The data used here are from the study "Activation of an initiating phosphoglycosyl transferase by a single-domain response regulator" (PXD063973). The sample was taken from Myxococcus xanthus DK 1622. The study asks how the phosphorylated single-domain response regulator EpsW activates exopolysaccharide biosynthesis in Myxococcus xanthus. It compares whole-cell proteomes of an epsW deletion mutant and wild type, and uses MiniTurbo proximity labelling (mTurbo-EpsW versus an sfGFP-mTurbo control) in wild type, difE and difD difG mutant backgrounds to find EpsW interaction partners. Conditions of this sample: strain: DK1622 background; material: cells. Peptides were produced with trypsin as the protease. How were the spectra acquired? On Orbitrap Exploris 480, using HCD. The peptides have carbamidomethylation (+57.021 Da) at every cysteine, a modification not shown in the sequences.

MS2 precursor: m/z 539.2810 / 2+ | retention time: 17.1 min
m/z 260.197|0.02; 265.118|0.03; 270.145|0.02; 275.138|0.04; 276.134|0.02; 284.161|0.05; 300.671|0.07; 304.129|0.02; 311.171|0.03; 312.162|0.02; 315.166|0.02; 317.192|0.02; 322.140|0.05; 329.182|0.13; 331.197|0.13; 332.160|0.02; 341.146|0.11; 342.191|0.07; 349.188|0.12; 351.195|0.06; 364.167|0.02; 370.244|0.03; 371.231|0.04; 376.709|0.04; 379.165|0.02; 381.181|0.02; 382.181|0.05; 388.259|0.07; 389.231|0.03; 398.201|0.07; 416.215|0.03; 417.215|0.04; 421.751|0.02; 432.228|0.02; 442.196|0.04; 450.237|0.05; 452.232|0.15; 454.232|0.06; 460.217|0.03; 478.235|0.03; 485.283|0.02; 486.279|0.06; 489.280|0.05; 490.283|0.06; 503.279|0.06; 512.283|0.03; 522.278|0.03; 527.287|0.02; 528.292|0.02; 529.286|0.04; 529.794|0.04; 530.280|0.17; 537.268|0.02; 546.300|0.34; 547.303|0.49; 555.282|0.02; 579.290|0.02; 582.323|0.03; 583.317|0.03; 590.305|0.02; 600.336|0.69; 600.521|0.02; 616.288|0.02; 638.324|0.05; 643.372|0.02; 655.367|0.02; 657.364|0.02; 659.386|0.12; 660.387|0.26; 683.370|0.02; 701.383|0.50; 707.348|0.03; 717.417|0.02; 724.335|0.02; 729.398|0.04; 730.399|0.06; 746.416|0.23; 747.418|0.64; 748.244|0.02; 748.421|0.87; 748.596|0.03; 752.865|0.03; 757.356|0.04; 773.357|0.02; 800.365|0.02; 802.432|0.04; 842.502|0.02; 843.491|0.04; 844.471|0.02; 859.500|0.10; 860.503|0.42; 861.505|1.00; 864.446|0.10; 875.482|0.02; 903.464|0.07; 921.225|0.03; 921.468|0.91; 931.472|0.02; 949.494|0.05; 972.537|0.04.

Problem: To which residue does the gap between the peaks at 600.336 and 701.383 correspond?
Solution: Subtraction gives 101.047, which matches the residue mass of threonine (T) (101.048).

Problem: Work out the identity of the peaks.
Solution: y8 at 921.468 | y5 at 600.336 | y6 at 701.383 | precursor-H2O++ at 530.280 | y8-H2O++ at 452.232 | internal PDQ at 341.146 | y7 at 864.446 | y8-H2O at 903.464 | y3 at 388.259 | y6-H2O++ at 342.191 | y5++ at 300.671 | internal PDQL at 454.232 | y6++ at 351.195 | y4 at 503.279 | internal GYT at 322.140 | internal TPDQ at 442.196 | y3-NH3 at 371.231 | y3-H2O at 370.244 | b5-H2O at 460.217 | y5-H2O at 582.323 | b8-H2O at 800.365 | y2 at 260.197 | internal GYT-H2O at 304.129 | y6-H2O at 683.370

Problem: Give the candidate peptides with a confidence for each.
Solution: GVGYTPDQLK - confident, 99%
Further peaks fit a co-eluting peptide: SQLSLGTAAAR [z=2] - y3 at 317.192 | b3 at 329.182 | b4 at 416.215 | y5 at 489.280 | y6 at 546.300 | y7 at 659.386 | y8 at 746.416 | y9 at 859.500